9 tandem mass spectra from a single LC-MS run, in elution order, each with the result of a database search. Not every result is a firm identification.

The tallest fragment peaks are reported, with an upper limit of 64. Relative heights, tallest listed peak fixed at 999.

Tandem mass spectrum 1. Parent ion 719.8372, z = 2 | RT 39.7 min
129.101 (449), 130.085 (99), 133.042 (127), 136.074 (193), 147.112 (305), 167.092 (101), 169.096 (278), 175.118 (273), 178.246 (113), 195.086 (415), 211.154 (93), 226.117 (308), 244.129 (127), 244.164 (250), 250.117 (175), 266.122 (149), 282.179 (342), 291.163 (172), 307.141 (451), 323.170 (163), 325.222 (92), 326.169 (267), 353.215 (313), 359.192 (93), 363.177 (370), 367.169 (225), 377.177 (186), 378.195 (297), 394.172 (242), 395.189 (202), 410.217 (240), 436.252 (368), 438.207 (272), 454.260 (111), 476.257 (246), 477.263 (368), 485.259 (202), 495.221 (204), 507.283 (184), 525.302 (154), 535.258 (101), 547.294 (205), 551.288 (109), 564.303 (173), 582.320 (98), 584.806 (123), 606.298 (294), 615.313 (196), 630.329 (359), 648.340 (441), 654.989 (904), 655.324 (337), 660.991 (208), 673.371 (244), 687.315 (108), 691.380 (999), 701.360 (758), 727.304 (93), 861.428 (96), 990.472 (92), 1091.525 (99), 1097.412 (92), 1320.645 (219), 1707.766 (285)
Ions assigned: none made
Suggested sequence: no confident match

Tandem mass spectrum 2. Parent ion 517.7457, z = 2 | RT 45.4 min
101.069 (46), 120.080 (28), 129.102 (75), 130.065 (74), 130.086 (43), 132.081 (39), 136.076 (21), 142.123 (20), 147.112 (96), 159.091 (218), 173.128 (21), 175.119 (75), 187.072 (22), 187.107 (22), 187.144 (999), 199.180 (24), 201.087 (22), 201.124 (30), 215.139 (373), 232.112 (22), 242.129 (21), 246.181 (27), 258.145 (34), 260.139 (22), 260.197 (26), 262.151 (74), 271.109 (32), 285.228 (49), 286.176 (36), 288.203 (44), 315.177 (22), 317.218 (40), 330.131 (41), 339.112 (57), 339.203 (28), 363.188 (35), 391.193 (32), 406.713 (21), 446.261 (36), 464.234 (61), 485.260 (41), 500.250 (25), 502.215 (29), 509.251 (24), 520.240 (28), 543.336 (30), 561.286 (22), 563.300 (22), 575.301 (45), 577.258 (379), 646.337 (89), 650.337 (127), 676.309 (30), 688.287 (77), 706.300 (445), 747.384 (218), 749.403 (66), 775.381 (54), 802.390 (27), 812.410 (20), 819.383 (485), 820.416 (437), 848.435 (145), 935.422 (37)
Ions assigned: {"y1": 147.112, "y2": 260.197, "y5": 561.286, "y6": 676.309, "y7": 775.381, "y8": 935.422, "y1-H2O": 129.102, "y1-NH3": 130.086, "a2": 232.112}
Suggested sequence: VC(cam)VDEGDLK (strong)
Formula: C42H71N11O17S; Mass error: +1.8 ppm; Backbone bonds with an ion: 6 of 8
Likely interfering peptide: TLLEGEESR (2+, m/z 517.26): y1 175.119, b2 215.139, y2 262.151, y3 391.193, y5 577.258, y6 706.300, y7 819.383

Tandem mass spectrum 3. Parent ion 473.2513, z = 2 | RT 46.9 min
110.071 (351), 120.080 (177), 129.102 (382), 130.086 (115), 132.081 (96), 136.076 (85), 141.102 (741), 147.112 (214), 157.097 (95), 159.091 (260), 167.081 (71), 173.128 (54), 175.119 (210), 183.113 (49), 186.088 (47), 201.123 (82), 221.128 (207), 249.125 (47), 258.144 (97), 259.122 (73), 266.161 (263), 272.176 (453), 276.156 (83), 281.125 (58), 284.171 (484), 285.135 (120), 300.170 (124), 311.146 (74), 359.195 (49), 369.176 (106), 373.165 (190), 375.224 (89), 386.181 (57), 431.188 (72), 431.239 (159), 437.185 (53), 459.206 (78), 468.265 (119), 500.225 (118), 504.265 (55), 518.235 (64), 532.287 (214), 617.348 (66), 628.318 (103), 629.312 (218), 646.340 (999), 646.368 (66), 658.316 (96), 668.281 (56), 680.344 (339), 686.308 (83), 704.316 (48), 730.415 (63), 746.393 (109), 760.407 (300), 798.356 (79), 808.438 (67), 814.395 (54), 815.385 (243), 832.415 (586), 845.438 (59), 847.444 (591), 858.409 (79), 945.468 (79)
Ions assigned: {"y1": 147.112, "y2": 284.171, "y3": 431.239, "y4": 532.287, "y6": 832.415, "b2": 300.170, "y1-H2O": 129.102, "y1-NH3": 130.086, "y2-H2O": 266.161, "y5-H2O": 628.318, "y6-H2O": 814.395, "y6-NH3": 815.385, "a2": 272.176, "int. TF-CO": 221.128, "int. TF": 249.125, "int. FH": 285.135, "int. TFH": 386.181, "int. NTFH": 500.225, "Imm-H": 110.071, "Imm-F": 120.080, "Imm-W": 159.091}
Suggested sequence: LWNTFHK (strong)
Formula: C46H64N12O10; Mass error: +1.3 ppm; Backbone bonds with an ion: 6 of 6

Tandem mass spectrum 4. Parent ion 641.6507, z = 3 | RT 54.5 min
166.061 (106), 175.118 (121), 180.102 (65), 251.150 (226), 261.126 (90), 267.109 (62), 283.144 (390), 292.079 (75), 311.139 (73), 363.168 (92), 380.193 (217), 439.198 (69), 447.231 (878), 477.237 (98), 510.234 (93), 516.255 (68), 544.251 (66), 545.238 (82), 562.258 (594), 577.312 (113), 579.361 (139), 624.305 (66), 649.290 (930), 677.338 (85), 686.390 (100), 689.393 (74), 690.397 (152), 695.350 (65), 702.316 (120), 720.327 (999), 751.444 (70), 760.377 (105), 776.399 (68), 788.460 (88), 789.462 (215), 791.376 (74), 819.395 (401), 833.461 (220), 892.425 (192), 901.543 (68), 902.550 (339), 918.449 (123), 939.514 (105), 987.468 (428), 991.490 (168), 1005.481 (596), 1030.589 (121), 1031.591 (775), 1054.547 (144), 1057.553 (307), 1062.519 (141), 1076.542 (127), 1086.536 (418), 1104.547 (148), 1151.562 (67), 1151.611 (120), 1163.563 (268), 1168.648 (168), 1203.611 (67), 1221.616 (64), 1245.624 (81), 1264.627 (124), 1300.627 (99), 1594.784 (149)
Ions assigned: none made
Suggested sequence: no reliable match
A peptide near this m/z would explain some peaks: IHEIVLVGGSTR (2+, m/z 640.87): y1 175.118, b2 251.150, b3 380.193, y7 689.393, y8 788.460, y9 901.543, y10 1030.589

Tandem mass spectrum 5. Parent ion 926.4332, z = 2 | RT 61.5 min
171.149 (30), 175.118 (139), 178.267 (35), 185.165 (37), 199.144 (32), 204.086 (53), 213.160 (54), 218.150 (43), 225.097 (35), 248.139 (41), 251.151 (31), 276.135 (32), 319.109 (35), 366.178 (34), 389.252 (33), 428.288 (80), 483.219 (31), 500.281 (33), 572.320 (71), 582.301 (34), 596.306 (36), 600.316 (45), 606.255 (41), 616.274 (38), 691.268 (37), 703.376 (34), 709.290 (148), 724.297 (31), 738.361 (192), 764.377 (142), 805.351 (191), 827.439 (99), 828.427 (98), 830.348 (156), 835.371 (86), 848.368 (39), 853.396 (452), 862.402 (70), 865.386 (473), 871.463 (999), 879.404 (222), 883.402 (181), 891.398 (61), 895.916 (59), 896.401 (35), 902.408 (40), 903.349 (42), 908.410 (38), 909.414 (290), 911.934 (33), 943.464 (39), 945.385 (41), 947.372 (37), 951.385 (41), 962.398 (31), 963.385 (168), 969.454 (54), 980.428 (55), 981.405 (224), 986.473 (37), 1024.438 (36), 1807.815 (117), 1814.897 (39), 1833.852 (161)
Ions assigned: none made
Suggested sequence: no peptide assigned

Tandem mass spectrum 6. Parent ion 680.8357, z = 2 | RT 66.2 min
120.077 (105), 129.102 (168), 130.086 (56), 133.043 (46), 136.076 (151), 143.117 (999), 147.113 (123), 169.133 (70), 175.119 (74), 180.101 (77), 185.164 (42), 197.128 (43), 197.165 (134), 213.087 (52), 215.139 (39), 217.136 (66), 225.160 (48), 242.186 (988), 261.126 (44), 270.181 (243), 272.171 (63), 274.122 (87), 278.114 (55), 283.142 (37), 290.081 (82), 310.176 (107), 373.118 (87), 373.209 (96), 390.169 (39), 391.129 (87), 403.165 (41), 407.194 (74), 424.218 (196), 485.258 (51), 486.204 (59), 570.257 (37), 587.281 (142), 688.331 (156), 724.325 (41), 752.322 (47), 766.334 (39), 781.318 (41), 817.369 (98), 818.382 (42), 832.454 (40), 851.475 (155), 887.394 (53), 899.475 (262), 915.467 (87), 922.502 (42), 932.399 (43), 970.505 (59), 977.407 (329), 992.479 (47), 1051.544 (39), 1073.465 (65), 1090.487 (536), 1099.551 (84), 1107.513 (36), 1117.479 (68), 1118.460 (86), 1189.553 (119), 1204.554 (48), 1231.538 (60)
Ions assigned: {"y1": 147.113, "y3": 373.209, "y7": 832.454, "y8": 992.479, "y9": 1107.513, "y10": 1204.554, "y1-NH3": 130.086, "y9-NH3": 1090.487, "a2": 129.102, "Imm-C(cam)": 133.043}
Suggested sequence: VGPDC(cam)FLAQPEK (moderate)

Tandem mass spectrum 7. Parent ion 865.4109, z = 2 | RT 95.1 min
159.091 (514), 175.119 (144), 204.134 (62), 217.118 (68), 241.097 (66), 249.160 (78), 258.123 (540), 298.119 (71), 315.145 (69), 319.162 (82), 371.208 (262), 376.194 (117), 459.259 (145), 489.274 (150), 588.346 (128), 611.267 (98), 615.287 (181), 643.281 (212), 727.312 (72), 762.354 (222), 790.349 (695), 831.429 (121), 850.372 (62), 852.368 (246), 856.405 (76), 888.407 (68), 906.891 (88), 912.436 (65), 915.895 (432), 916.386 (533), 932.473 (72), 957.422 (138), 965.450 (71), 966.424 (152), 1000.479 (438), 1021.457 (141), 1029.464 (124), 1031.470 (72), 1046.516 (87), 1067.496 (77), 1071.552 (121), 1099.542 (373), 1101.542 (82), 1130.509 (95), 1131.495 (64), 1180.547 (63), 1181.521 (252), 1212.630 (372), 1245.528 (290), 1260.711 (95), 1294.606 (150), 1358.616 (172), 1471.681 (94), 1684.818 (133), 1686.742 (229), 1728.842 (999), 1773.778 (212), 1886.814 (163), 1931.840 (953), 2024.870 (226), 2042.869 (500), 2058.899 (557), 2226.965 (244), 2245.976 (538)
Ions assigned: none made
Suggested sequence: none found

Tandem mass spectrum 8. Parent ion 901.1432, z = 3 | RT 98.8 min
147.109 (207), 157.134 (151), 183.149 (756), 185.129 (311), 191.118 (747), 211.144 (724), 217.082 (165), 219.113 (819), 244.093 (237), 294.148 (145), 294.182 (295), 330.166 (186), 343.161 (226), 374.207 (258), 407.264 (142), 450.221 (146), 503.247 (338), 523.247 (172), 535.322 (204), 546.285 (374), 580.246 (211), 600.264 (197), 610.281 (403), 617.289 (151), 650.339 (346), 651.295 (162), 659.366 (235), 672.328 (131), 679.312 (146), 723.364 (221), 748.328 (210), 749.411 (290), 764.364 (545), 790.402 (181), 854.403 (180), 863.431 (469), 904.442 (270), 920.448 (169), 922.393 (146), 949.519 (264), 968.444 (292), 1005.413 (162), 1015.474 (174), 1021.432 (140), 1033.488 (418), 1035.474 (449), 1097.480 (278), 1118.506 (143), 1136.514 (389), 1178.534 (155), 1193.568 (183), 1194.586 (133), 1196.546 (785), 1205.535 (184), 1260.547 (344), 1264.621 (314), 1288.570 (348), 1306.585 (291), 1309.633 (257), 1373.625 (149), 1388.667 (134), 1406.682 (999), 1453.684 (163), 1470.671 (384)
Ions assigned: none made
Suggested sequence: unknown

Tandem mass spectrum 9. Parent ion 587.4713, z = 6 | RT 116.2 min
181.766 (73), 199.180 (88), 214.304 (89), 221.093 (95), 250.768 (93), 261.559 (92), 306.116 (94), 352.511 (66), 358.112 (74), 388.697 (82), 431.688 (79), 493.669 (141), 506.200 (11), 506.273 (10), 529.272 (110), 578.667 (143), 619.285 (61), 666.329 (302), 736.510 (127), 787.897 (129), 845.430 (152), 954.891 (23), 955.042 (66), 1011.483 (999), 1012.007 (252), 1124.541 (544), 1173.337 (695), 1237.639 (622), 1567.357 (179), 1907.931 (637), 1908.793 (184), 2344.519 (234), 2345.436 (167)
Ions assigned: {"y5": 529.272, "y6": 666.329, "y9": 1011.483, "y10": 1124.541, "y11": 1237.639, "b2": 221.093, "b18": 1907.931}
Suggested sequence: YGLPDDLKELVDVAHANGLYVLLDMVHSHASK (weak)

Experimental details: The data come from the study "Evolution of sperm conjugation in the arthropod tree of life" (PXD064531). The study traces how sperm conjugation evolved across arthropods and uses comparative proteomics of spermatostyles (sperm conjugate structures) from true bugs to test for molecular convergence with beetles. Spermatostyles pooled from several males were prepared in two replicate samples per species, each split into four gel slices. Conditions of this sample: organism: Cuerna striata; material: spermatostyles (pooled from several males); extract: SDS-PAGE gel slice, in-gel tryptic digest; fraction: gel slice 3. Enzyme: trypsin. Which instrument? Orbitrap Fusion Lumos.